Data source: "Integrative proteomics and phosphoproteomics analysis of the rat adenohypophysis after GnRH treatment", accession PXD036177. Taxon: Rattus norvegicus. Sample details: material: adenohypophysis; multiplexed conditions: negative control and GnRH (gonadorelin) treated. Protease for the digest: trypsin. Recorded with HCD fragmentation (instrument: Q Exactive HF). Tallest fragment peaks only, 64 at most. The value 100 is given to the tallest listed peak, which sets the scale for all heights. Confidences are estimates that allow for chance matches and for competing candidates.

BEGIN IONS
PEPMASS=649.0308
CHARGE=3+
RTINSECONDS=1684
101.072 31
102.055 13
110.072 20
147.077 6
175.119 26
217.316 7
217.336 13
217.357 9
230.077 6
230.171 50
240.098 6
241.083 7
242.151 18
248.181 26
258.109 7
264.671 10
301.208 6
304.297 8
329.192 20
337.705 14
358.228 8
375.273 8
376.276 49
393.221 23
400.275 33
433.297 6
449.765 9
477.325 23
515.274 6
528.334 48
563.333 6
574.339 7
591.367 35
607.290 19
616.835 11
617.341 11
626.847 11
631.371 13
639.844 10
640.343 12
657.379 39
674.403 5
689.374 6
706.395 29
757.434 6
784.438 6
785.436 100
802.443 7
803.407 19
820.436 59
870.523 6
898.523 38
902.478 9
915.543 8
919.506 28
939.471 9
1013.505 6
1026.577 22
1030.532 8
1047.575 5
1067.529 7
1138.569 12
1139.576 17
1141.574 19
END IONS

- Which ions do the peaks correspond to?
  101.072 -> immonium Q, 102.055 -> immonium E, 230.077 -> int ND, 230.171 -> cleaved tag, 240.098 -> int QE-H2O, 242.151 -> int QL, 258.109 -> int QE, 301.208 -> b1, 376.276 -> y1, 400.275 -> b2, 477.325 -> y2, 528.334 -> b3, 574.339 -> y3-NH3, 591.367 -> y3, 657.379 -> b4, 689.374 -> y4-NH3, 706.395 -> y4, 785.436 -> b5, 803.407 -> y5-NH3, 820.436 -> y5, 870.523 -> a6, 898.523 -> b6, 902.478 -> y6-NH3, 919.506 -> y6, 1026.577 -> b7, 1030.532 -> y7-NH3, 1047.575 -> y7

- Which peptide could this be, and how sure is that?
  {"(+229.16)-AVQEQLQVNDNTK(+229.16)": "very strong"}